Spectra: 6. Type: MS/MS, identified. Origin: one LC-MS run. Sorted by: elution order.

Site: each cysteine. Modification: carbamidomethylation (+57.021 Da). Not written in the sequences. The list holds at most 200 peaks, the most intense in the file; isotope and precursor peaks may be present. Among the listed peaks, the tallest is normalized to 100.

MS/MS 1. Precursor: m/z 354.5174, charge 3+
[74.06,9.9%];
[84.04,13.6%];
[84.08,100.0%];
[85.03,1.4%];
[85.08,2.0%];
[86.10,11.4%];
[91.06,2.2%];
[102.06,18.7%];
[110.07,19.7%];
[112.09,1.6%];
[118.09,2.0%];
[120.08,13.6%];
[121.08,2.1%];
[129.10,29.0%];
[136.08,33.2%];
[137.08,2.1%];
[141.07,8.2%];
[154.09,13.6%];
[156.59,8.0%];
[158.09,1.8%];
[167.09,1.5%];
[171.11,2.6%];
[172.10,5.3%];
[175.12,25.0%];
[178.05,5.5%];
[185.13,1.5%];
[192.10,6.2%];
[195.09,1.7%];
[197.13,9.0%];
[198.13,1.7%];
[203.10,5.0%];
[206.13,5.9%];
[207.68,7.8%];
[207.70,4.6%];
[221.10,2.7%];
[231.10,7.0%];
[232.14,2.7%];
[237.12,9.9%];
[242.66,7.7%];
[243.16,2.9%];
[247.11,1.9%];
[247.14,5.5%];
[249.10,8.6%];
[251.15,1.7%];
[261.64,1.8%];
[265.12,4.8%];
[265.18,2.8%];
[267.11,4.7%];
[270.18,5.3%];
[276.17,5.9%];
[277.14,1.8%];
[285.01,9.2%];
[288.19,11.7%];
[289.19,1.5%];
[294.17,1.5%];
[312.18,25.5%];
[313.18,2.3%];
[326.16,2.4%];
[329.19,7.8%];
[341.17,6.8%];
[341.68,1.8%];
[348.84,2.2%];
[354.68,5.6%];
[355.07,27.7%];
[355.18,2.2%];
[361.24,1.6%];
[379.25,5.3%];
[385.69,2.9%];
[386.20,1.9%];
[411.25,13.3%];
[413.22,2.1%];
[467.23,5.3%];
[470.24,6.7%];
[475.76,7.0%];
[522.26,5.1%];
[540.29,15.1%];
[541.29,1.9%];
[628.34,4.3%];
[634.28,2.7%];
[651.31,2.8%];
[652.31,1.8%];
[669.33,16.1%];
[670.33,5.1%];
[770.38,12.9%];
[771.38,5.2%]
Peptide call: KYTEEVHR
Confidence: 0.99
Modifications: none; Intensity explained: 52%; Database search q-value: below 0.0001
Identified fragments:
175.12,y1+
312.18,y2+
156.59,y2++
411.25,y3+
206.13,y3++
540.29,y4+
669.33,y5+
770.38,y6+
385.69,y6++
467.23,y7++
522.26,b4+
158.09,y1-NH3+
294.17,y2-H2O+
261.64,y4-H2O++
326.16,y5-H2O++
634.28,b5-NH3+
348.84,p-NH3+++
74.06,Imm-T
84.04,Imm-E-H2O
84.08,Imm-K-NH3
102.06,Imm-E
110.07,Imm-H
112.09,Imm-R-NH3
136.08,Imm-Y
85.08,Imm-K-NH3 isotope
137.08,Imm-Y isotope
313.18,y2+ isotope
386.20,y6++ isotope
771.38,y6+ isotope

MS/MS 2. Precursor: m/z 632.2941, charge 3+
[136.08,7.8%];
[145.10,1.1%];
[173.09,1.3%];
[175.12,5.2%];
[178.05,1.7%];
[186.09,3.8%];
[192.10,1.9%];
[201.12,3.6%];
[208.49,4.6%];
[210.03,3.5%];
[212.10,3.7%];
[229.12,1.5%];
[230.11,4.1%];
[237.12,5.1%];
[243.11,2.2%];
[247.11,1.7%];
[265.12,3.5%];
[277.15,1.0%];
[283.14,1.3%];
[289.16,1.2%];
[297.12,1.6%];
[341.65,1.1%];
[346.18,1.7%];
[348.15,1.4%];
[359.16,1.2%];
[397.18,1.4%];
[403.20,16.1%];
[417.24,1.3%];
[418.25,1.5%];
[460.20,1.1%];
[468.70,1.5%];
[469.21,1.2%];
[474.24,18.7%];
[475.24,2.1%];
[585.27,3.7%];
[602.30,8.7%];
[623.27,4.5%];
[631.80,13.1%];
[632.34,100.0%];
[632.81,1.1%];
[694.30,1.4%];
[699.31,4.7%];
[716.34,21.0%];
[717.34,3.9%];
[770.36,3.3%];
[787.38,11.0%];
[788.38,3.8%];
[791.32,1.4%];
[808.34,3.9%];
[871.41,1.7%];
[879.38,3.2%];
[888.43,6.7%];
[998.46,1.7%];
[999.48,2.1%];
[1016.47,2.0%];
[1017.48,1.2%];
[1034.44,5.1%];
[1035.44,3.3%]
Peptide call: YTTQEANAGATANQAGGNR
Confidence: 0.99
Modifications: none; Intensity explained: 52%; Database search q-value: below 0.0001
Identified fragments:
175.12,y1+
289.16,y2+
346.18,y3+
403.20,y4+
474.24,y5+
602.30,y6+
716.34,y7+
787.38,y8+
888.43,y9+
265.12,b2+
623.27,b5+
694.30,b6+
808.34,b7+
879.38,b8+
585.27,y6-NH3+
699.31,y7-NH3+
770.36,y8-NH3+
871.41,y9-NH3+
998.46,y11-H2O+
247.11,b2-H2O+
348.15,b3-H2O+
791.32,b7-NH3+
237.12,a2+
145.10,AT-CO internal
173.09,AT internal
186.09,AN internal
212.10,TQ-H2O internal
230.11,TQ internal
243.11,NQ internal
359.16,TQE internal
460.20,TTQE internal
136.08,Imm-Y
475.24,y5+ isotope
717.34,y7+ isotope
788.38,y8+ isotope

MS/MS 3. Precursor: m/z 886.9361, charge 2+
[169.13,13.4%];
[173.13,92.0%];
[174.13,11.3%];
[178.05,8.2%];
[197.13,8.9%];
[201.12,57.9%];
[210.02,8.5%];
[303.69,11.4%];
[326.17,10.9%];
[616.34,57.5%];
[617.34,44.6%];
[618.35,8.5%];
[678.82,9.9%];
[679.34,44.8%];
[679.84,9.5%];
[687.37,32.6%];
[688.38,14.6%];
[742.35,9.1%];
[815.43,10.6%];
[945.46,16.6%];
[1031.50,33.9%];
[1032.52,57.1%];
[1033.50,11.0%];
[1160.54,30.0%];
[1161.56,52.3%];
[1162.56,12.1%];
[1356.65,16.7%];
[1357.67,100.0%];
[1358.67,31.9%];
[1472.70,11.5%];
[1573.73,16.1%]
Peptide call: TVTDPVESEQAPSSLGR
Confidence: 0.90
Modifications: none; Intensity explained: 54%; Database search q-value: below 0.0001
Identified fragments:
616.34,y6+
687.37,y7+
815.43,y8+
1031.50,y10+
1160.54,y11+
1356.65,y13+
678.82,y13++
201.12,b2+
742.35,b7+
173.13,a2+
169.13,PV-CO internal
197.13,PV internal
326.17,PVE internal
174.13,a2+ isotope
617.34,y6+ isotope
618.35,y6+ 2nd isotope
688.38,y7+ isotope

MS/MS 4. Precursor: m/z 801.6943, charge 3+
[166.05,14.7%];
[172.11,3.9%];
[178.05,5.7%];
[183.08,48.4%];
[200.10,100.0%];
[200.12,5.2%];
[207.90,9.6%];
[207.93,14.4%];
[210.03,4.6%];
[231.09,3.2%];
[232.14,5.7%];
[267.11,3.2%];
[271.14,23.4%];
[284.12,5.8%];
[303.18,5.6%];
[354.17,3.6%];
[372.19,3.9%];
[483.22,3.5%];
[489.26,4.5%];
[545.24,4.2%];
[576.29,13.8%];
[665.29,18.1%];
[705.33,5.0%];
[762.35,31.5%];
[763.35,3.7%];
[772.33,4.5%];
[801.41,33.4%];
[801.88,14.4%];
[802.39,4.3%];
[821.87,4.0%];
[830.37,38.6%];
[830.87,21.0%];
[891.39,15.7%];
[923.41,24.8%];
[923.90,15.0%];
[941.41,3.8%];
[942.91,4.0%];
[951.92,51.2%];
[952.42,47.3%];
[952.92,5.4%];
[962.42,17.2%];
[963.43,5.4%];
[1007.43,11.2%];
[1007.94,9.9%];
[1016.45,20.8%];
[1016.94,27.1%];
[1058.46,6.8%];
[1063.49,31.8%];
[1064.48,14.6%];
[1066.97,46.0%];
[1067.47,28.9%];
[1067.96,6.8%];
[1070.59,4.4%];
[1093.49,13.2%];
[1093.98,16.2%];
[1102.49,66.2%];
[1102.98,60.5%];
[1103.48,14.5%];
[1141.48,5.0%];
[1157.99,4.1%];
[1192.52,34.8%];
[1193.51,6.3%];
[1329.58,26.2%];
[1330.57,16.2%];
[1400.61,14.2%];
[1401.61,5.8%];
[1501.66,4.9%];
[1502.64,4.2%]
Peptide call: AQATEGWGTTAHETAEGESWAGR
Confidence: 0.99
Modifications: none; Intensity explained: 87%; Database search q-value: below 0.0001
Identified fragments:
232.14,y2+
303.18,y3+
489.26,y4+
576.29,y5+
705.33,y6+
762.35,y7+
891.39,y8+
962.42,y9+
1063.49,y10+
1192.52,y11+
1329.58,y12+
665.29,y12++
1400.61,y13+
1501.66,y14+
830.37,y16++
923.41,y17++
951.92,y18++
1016.45,y19++
1066.97,y20++
1102.49,y21++
200.10,b2+
271.14,b3+
372.19,b4+
821.87,y16-NH3++
942.91,y18-H2O++
1007.43,y19-H2O++
1058.46,y20-NH3++
1093.49,y21-H2O++
1157.99,y22-NH3++
183.08,b2-NH3+
354.17,b4-H2O+
483.22,b5-H2O+
1193.51,b12-H2O+
172.11,a2+
231.09,TE internal
267.11,HE internal
763.35,y7+ isotope
830.87,y16++ isotope
923.90,y17++ isotope
952.42,y18++ isotope
952.92,y18++ 2nd isotope
963.43,y9+ isotope
1007.94,y19-H2O++ isotope
1016.94,y19++ isotope
1067.47,y20++ isotope
1067.96,y20++ 2nd isotope
1093.98,y21-H2O++ isotope
1102.98,y21++ isotope
1103.48,y21++ 2nd isotope
1330.57,y12+ isotope
1401.61,y13+ isotope

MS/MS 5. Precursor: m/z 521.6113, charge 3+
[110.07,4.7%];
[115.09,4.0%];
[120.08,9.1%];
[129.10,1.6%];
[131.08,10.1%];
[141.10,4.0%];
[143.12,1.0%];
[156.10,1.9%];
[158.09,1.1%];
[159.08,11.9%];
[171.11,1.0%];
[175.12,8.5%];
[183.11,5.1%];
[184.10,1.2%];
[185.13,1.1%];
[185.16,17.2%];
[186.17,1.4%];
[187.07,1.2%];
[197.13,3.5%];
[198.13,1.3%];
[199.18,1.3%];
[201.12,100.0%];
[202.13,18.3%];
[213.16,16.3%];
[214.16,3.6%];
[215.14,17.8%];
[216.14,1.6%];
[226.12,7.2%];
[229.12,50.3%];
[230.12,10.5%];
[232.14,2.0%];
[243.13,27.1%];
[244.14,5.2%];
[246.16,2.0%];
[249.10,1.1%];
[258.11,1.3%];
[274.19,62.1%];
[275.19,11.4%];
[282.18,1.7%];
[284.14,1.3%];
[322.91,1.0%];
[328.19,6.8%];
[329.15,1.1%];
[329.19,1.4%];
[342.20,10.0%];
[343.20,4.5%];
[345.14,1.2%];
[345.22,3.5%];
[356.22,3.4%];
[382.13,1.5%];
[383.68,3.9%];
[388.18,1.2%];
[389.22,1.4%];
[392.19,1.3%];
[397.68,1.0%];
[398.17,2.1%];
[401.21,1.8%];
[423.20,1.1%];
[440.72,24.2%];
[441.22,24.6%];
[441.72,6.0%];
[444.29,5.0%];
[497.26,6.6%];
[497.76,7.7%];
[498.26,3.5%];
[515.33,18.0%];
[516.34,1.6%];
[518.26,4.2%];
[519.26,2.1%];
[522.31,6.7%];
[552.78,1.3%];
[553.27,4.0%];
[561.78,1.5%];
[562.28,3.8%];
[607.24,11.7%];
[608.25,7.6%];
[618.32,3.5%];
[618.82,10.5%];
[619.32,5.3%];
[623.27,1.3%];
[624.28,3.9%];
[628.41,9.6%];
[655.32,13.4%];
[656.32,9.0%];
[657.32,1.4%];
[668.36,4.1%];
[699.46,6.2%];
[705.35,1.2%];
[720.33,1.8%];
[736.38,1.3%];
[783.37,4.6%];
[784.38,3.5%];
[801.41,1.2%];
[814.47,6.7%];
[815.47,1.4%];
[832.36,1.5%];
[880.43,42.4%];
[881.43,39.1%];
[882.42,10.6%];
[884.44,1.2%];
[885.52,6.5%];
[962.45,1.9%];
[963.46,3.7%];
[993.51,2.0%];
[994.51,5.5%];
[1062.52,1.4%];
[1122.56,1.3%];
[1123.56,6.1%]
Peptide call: DLVLELPQHEDVR
Confidence: 0.99
Modifications: none; Intensity explained: 75%; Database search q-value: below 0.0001
Identified fragments:
175.12,y1+
274.19,y2+
389.22,y3+
518.26,y4+
655.32,y5+
783.37,y6+
392.19,y6++
880.43,y7+
440.72,y7++
993.51,y8+
497.26,y8++
1122.56,y9+
561.78,y9++
618.32,y10++
229.12,b2+
328.19,b3+
158.09,y1-NH3+
383.68,y6-NH3++
552.78,y9-H2O++
553.27,y9-NH3++
201.12,a2+
185.16,LV-CO internal
198.13,PQ-CO internal
213.16,LV internal
215.14,LE-CO internal
226.12,PQ internal
243.13,LE internal
342.20,VLE internal
356.22,LEL internal
382.13,HED internal
607.24,PQHED internal
110.07,Imm-H
186.17,LV-CO internal isotope
202.13,a2+ isotope
214.16,LV internal isotope
216.14,LE-CO internal isotope
230.12,b2+ isotope
244.14,LE internal isotope
275.19,y2+ isotope
343.20,VLE internal isotope
441.22,y7++ isotope
441.72,y7++ 2nd isotope
497.76,y8++ isotope
498.26,y8++ 2nd isotope
519.26,y4+ isotope
608.25,PQHED internal isotope
656.32,y5+ isotope
657.32,y5+ 2nd isotope
784.38,y6+ isotope
881.43,y7+ isotope

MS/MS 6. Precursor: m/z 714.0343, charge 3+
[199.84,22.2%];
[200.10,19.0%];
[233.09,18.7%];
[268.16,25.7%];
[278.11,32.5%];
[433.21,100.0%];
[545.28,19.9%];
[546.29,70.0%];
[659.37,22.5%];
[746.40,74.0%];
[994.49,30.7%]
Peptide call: YNPAVIAQAFATM(ox)SLLSNGR
Confidence: 0.90
Modifications: oxidation on M13; Intensity explained: 86%; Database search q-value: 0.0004
Identified fragments:
433.21,y4+
546.29,y5+
659.37,y6+
746.40,y7+
994.49,y9+
278.11,b2+
200.10,AQ internal
268.16,PAV internal

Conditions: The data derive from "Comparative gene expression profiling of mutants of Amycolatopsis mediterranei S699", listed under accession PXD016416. Organism: Amycolatopsis mediterranei S699. Sample details: material: cells. Proteolysis: trypsin. Mass spectrometer: Q Exactive.